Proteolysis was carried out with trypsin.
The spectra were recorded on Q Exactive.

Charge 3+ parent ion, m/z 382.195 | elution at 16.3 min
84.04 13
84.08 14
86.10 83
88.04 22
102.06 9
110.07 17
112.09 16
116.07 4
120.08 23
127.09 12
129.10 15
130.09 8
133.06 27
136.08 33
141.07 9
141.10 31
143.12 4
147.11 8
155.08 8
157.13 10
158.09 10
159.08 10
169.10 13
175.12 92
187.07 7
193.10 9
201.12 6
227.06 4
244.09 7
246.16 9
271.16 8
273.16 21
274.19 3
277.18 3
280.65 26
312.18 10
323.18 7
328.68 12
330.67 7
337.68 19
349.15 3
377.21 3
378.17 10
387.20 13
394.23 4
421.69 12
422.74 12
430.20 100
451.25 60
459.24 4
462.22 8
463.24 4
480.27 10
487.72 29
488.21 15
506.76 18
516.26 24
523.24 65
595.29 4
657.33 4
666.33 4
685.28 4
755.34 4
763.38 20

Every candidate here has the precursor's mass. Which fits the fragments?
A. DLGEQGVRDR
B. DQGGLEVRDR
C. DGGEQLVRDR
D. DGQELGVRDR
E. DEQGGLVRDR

B, that is, DQGGLEVRDR. Ion types: b and y; matched: 2 for A, 7 for B, 2 for C, 3 for D and 2 for E.

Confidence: confident, 99%
Peak assignments:
E-H2O immonium 84.04
L/I immonium 86.10
a1 88.04
E immonium 102.06
R-NH3 immonium 112.09
y1-NH3 158.09
y1 175.12
b2-NH3 227.06
b2 244.09
y4++ 273.16
y5-H2O++ 328.68
y5++ 337.68
y6++ 394.23
y7++ 422.74
y8++ 451.25
y9-NH3++ 506.76
y5-NH3 657.33
Another precursor seems to contribute: LDGPPADAPHR, charge 3, m/z 382.53; its peaks: y2 312.18, y4 480.27, y5 595.29, y6 666.33, y7 763.38